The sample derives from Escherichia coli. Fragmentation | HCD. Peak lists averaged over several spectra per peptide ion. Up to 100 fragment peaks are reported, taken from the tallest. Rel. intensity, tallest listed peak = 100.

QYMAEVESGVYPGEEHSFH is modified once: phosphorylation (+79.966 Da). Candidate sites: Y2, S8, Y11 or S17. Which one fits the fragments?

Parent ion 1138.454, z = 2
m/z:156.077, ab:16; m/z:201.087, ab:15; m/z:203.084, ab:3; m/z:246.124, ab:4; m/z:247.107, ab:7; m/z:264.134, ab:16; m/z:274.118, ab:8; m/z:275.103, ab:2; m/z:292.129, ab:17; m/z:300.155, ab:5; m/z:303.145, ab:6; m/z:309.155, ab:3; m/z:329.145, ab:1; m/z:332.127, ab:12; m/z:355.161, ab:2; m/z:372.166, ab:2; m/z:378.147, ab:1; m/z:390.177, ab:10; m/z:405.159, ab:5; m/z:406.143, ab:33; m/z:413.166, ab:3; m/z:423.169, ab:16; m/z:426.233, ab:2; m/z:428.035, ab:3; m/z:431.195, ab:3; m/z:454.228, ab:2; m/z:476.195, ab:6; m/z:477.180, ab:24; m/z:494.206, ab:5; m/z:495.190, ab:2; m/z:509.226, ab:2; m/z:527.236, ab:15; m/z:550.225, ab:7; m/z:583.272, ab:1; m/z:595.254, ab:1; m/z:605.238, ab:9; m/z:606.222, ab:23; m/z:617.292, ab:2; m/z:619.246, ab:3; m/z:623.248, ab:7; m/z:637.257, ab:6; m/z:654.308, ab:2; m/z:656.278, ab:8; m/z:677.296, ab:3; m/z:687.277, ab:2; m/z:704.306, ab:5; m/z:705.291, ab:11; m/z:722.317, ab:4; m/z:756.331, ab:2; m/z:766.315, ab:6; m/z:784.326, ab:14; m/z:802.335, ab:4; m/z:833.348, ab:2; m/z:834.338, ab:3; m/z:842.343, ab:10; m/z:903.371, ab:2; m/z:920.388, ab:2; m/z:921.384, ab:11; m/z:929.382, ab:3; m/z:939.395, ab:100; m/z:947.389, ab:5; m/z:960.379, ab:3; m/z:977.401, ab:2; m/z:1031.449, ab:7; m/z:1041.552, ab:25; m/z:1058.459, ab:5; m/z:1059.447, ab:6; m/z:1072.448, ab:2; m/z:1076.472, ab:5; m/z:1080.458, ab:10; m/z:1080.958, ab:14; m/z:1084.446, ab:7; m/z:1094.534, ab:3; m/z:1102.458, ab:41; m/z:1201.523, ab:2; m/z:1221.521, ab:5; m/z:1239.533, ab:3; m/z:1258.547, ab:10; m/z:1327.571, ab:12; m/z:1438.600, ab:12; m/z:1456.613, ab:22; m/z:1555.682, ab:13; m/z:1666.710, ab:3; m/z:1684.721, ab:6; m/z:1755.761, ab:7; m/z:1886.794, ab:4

What is seen for y9+ at 1102.458, y10+ at 1201.523 and y11+ at 1258.547 fits S8 and does not fit Y11. Modification at S8 explains b2+ at 292.129, b3+ at 423.169 and b5+ at 623.248; modification at Y2 does not. S8, not S17, is consistent with y4+ at 527.236, y8+ at 939.395 and y9+ at 1102.458. Localized to S8: QYMAEVES(ph)GVYPGEEHSFH.

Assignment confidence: 0.99
Ion assignments: 156.077 is y1+; 201.087 is int. AE; 203.084 is int. MA; 264.134 is a2+; 274.118 is b2-H2O+; 275.103 is b2-NH3+; 292.129 is b2+; 300.155 is int. AEV; 303.145 is y2+; 332.127 is int. MAE; 372.166 is y3-H2O+; 390.177 is y3+; 405.159 is b3-H2O+; 406.143 is b3-NH3+; 413.166 is int. PGEE; 423.169 is b3+; 431.195 is int. MAEV; 476.195 is b4-H2O+; 477.180 is b4-NH3+; 494.206 is b4+; 495.190 is int. YMAE; 509.226 is y4-H2O+; 527.236 is y4+; 550.225 is int. PGEEH; 595.254 is a5+; 605.238 is b5-H2O+; 606.222 is b5-NH3+; 623.248 is b5+; 637.257 is int. PGEEHS; 656.278 is y5+; 704.306 is b6-H2O+; 705.291 is b6-NH3+; 722.317 is b6+; 833.348 is b7-H2O+; 834.338 is b7-NH3+; 842.343 is y7+; 920.388 is b8-H3PO4+; 921.384 is y8-H2O+; 939.395 is y8+; 977.401 is b9-H3PO4+; 1076.472 is b10-H3PO4+; 1084.446 is y9-H2O+; 1102.458 is y9+; 1201.523 is y10+; 1239.533 is b11-H3PO4+; 1258.547 is y11+; 1327.571 is y12-H3PO4+; 1456.613 is y13-H3PO4+; 1555.682 is y14-H3PO4+; 1684.721 is y15-H3PO4+; 1755.761 is y16-H3PO4+